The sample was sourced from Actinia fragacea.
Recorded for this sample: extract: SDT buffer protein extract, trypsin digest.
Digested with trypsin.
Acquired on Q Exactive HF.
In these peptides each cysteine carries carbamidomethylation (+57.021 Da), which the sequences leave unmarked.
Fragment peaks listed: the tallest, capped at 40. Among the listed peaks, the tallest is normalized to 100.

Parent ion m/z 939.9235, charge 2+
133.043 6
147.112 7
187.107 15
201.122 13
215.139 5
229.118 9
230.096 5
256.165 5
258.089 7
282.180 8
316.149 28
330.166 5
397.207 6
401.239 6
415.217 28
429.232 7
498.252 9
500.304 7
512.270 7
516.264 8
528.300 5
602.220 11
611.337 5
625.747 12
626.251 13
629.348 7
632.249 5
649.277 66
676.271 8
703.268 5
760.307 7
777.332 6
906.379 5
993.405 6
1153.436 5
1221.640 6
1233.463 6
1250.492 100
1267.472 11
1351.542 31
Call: VSLDITPCSEQPCNMK (prob. 0.99)
Molecular formula: C76H127N21O28S3 | Precursor mass error: +0.2 ppm | Intensity explained: 89% | Cleavages seen: 10 of 15 | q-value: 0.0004 | Protein: NPC intracellular cholesterol transporter 2-like (LOC116305190, A0A6P8IYL3) | Position in protein: 39-54 | Precursor neutral mass: 1877.832 Da | Stretches of unproven order: V1-S2, L3-D4, P12-M15
Marked peaks:
133.043  immonium C(cam)
147.112  y1
187.107  b2
201.122  internal SL
215.139  internal IT
229.118  internal LD
230.096  internal PC-28
258.089  internal PC
282.180  b3-18
316.149  internal SLD
330.166  internal DIT
397.207  b4-18
415.217  b4
429.232  internal SLDI
500.304  a5
528.300  b5
602.220  internal PCSEQ
611.337  b6-18
625.747  y10(2+)
626.251  y10(2+) M+1
629.348  b6
632.249  y5-17
649.277  y5
676.271  y11(2+)
760.307  y6-17
777.332  y6
906.379  y7
993.405  y8
1153.436  y9
1233.463  y10-17
1250.492  y10
1351.542  y11